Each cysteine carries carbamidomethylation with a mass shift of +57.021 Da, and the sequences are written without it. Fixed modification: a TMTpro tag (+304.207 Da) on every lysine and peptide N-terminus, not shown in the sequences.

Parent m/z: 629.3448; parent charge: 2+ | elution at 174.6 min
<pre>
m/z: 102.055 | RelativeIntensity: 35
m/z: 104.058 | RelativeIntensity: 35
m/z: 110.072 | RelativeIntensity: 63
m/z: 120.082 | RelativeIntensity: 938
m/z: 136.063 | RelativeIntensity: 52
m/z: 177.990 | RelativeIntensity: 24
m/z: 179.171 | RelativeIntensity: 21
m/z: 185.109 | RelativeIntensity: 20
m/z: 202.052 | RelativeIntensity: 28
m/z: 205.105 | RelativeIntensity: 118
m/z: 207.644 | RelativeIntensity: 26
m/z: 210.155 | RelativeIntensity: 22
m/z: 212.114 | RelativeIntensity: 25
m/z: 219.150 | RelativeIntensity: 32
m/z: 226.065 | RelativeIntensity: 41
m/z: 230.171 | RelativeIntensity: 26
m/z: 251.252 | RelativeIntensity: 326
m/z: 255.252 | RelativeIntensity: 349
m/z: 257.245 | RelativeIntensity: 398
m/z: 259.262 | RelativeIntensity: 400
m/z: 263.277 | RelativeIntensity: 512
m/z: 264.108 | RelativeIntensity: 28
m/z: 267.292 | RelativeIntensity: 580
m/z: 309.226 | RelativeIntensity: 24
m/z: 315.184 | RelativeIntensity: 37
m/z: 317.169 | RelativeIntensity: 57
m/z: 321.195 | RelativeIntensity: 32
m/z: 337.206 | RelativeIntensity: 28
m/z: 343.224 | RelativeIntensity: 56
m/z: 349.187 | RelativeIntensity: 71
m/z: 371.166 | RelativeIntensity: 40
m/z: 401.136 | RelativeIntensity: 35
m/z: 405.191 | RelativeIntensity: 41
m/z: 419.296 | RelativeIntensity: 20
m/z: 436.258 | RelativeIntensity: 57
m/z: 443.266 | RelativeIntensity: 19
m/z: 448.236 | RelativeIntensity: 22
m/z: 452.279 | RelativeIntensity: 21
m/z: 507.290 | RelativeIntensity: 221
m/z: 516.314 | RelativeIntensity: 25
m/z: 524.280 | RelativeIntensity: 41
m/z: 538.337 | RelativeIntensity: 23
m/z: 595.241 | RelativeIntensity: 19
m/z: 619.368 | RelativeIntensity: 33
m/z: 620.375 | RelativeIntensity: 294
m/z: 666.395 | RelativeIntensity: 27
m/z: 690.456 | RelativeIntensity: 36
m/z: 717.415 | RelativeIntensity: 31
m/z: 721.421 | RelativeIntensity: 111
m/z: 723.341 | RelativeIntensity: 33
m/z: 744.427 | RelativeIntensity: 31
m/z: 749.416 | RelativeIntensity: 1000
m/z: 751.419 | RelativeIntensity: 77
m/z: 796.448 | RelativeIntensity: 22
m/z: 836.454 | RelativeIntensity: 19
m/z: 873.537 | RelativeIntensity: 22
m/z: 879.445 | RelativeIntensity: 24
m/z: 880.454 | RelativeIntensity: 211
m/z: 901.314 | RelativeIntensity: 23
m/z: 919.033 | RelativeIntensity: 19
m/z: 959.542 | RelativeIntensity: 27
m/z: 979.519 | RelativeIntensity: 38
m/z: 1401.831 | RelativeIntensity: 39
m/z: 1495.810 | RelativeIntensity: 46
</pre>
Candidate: MALEMVFL
Est. probability: 95%
Modified residues: only the fixed ones; Elemental formula: C52[13C]7H97N9[15N]2O14S2; Precursor mass error: -6.6 ppm; Bond coverage: 6 of 7; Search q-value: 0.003; Precursor neutral mass: 1256.675 Da; Specificity: one end was not made by the enzyme; Stretches of unproven order: F7-L8
Fragment matches: b1 = 436.258, b2 = 507.290, b3 = 620.375, b4 = 749.416, b5 = 880.454, b6 = 979.519, a4 = 721.421, imm E = 102.055, imm F = 120.082

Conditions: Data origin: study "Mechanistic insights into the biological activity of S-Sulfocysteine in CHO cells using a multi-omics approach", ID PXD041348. The biological source of the sample is Cricetulus griseus. Recorded for this sample: run type: fraction series; strain: CHO-K1 GS; material: cells; extract: tryptic peptides, high pH reversed-phase fraction; fraction: fraction 3. Protease: trypsin. MS instrument: timsTOF Pro.